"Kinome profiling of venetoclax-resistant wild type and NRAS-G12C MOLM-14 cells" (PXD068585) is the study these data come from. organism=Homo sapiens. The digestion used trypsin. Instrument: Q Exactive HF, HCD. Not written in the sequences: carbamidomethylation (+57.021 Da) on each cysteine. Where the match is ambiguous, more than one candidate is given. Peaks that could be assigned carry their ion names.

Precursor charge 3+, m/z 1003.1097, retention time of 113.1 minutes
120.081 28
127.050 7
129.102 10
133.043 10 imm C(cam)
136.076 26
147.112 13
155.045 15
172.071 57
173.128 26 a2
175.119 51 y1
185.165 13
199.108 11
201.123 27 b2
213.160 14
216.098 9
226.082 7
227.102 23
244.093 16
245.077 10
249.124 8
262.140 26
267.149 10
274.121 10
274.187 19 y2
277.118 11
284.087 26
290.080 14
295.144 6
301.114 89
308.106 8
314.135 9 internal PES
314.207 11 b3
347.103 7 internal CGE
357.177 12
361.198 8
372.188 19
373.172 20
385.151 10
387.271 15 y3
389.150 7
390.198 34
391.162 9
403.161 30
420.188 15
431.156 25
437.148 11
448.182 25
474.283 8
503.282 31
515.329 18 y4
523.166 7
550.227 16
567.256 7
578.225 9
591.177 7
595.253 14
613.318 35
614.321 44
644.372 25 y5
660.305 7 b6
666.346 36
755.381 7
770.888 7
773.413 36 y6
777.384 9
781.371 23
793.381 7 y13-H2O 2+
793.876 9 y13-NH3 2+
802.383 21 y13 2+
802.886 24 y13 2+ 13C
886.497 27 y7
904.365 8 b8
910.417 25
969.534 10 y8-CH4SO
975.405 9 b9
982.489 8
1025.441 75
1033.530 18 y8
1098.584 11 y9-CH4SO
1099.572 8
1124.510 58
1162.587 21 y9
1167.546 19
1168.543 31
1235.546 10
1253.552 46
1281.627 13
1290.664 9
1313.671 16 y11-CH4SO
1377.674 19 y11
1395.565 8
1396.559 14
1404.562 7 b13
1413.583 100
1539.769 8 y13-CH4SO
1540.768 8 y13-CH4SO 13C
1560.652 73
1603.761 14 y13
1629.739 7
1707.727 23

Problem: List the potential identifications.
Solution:
1. SLLCGEDEAADENPESQEM[Oxidation]LEEQLVR, confident

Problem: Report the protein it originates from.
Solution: Exportin-5 (XPO5, Q9HAV4), residues 938 to 963.

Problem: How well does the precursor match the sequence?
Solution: By calculation the m/z is 1003.1096, which means an error of +0.1 ppm.

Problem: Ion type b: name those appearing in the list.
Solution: b2, b3, b6, b8, b9 and b13.